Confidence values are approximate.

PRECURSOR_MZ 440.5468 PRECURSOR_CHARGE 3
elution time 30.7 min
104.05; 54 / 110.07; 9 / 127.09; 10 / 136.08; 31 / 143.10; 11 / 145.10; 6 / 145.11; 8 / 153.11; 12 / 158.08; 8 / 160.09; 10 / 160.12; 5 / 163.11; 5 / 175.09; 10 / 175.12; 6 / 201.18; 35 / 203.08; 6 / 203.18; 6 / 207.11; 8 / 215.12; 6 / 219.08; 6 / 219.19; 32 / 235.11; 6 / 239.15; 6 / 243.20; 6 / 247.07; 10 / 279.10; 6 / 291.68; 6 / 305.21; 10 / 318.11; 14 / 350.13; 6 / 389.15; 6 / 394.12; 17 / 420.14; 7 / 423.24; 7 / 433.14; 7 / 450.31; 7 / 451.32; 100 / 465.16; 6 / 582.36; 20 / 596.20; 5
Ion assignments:
y1	451.32
y2	582.36
y2(2+)	291.68
b2	279.10
b3	394.12
b5	596.20
MA-CO internal	175.09
MA internal	203.08
DM-CO internal	219.08
DM internal	247.07
DMA internal	318.11
DMAA internal	389.15
DDMA internal	433.14
M immonium	104.05
Y immonium	136.08
tag ion	305.21
Sequence: YDDMAAAMK(itraq8)
Estimated confidence: secure, 98%
Modified residues: an iTRAQ 8-plex tag on K9; Formula: C49[13C]7H90N13[15N]O18S2; Precursor error: -1.4 ppm; Intensity explained: 57%; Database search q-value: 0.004; Measured neutral mass: 1318.619 Da; Residues whose order the peaks leave open: Y1-D2, M4-A5

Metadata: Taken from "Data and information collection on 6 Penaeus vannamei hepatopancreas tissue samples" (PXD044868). Organism(s): Penaeus vannamei. Experimental condition: material: hepatopancreas; treatment: white spot syndrome virus infection; time: 12 h post infection. Digested with trypsin. These spectra were measured on Q Exactive HF.